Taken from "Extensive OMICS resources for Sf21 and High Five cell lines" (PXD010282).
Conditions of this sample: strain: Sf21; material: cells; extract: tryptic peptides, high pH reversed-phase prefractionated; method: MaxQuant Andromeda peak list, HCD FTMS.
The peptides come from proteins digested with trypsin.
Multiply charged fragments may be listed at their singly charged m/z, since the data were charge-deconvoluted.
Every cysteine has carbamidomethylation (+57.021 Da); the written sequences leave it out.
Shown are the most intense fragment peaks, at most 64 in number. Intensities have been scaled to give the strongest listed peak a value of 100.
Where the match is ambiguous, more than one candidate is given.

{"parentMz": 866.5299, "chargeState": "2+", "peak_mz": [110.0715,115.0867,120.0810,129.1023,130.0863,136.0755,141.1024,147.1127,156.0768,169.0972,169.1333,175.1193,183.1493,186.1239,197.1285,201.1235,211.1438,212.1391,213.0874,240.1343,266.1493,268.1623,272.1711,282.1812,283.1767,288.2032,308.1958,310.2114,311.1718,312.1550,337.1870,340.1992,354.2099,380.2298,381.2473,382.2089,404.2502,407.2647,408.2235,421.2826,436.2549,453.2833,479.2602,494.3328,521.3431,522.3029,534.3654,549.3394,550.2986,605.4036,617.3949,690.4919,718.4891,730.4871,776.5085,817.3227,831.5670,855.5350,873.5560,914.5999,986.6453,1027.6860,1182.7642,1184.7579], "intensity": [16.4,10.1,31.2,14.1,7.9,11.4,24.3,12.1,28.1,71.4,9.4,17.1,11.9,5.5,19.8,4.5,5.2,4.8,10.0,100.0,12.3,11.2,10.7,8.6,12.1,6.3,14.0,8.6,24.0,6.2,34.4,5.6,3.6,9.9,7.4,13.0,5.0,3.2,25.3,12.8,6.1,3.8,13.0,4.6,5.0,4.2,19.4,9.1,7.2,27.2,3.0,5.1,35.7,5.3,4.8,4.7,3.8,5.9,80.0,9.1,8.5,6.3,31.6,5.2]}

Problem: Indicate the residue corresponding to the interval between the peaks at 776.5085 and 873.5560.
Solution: Subtraction gives 97.0475, which matches the residue mass of proline (P) (97.0528).

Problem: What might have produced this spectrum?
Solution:
1. AAPAPAAPVLPPLLLALH [confident, 98%]

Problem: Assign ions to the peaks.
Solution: 110.07 H immonium, 115.09 a2, 156.08 y1, 212.14 a3, 240.13 b3, 266.15 int(PAP), 283.18 a4, 308.20 int(LPP), 310.21 int(PVL), 311.17 b4, 337.19 int(APAP), 340.20 y3, 380.23 a5, 381.25 int(APVL), 407.26 int(PVLP), 408.22 b5, 421.28 int(LPPL), 436.25 int(PAAPV), 453.28 y4, 479.26 b6, 522.30 a7, 534.37 int(PPLLL), 549.34 int(PAAPVL), 550.30 b7, 605.40 int(PPLLLA), 776.51 y7, 873.56 y8, 986.65 y9, 1182.76 y11

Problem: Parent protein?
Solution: Protein MON2 homolog (LOC118280684, A0A9R0DYX7, Spodoptera frugiperda), residues 1358 to 1375.

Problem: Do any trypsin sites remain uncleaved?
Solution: Zero.

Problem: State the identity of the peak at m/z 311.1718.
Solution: m/z 311.1718: b4, the first 4 residues (AAPA), charge 1+.

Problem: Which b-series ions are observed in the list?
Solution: b3, b4, b5, b6 and b7.